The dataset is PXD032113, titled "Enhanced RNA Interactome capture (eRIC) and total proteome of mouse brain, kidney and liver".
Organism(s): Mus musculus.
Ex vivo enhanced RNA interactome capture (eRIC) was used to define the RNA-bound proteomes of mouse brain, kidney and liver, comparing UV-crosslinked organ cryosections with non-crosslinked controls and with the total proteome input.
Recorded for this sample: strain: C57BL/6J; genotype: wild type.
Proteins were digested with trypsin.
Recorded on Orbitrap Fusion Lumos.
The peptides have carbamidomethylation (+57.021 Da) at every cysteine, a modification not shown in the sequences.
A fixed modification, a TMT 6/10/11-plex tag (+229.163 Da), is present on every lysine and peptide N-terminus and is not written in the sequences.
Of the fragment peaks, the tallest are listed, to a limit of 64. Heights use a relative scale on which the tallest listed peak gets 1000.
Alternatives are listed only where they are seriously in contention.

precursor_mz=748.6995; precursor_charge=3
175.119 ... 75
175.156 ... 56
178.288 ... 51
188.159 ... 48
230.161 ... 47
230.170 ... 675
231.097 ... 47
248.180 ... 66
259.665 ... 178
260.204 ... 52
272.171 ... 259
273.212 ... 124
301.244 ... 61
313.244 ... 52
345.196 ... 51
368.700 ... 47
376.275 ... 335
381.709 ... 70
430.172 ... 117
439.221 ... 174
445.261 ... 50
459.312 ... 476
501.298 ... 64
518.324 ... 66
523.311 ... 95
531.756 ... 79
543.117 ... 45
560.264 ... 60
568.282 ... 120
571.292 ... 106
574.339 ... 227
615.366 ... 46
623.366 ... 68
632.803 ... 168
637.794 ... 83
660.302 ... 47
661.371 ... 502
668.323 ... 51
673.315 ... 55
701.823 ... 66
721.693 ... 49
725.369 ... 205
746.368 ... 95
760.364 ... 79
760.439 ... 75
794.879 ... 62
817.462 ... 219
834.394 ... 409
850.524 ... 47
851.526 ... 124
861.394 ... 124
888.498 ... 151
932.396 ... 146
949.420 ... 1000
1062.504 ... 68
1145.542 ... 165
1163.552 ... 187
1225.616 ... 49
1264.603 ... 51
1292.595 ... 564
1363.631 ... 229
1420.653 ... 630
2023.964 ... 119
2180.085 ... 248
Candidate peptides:
#1 DRW[Dioxidation]DDLTEAGVSDM[Oxidation]K, 90%
PTMs: dioxidation on W3 and oxidation on M14; Elemental formula: C88[13C]8H152N22[15N]2O35S; Precursor mass error: -0.7 ppm; Bonds covered: 12 of 14; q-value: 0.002; Protein match: Podocalyxin (Podxl, Q9R0M4); Protein positions: 375-389; Organism: Mus musculus
Interpreted peaks:
ion	m/z
tag ion	230.17
int. TE	231.10
b1+	345.20
y1+	376.28
y2-CH4SO+	459.31
b2+	501.30
y2+	523.31
b6++	531.76
y3-CH4SO+	574.34
b8-H2O++	637.79
y4-CH4SO+	661.37
b9-H2O++	673.32
b10-H2O++	701.82
y4+	725.37
b11++	760.36
y5-CH4SO+	760.44
b12-H2O++	794.88
y6-CH4SO+	817.46
b4+	834.39
b13++	861.39
y7-CH4SO+	888.50
b5-NH3+	932.40
b5+	949.42
b6+	1062.50
b7-H2O+	1145.54
b7+	1163.55
a8+	1264.60
b8+	1292.60
b9+	1363.63
b10+	1420.65